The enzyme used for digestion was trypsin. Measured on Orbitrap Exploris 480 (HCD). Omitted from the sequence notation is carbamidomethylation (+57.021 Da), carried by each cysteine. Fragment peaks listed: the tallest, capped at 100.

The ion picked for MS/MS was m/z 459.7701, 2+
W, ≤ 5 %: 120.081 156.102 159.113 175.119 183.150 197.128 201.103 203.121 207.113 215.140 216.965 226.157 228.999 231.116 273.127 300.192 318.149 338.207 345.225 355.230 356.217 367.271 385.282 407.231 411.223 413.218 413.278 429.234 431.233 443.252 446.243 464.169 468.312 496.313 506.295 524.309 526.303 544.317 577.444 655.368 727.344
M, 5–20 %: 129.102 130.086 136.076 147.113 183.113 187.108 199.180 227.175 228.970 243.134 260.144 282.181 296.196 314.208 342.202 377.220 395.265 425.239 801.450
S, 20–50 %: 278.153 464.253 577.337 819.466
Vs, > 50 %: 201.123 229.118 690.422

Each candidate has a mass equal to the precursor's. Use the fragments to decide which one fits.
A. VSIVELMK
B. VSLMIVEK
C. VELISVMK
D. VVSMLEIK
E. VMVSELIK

Which one? C, VELISVMK.

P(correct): 0.99
Annotated peaks: y1-H2O at 129.102; y1-NH3 at 130.086; y1 at 147.113; internal SV-CO at 159.113; internal SV at 187.108; internal LI-CO at 199.180; a2 at 201.123; internal VM-CO at 203.121; internal EL-CO at 215.140; internal LI at 227.175; b2 at 229.118; internal VM at 231.116; internal EL at 243.134; y2-H2O at 260.144; y2 at 278.153; internal ISV-H2O at 282.181; internal ISV at 300.192; a3 at 314.208; internal SVM at 318.149; internal ELI-H2O at 338.207; b3 at 342.202; internal ELI at 356.217; y3 at 377.220; internal LISV at 413.278; internal ISVM at 431.233; internal ELIS at 443.252; y4-H2O at 446.243; y4 at 464.253; b5-H2O at 524.309; y5 at 577.337; y6 at 690.422; y7-H2O at 801.450; y7 at 819.466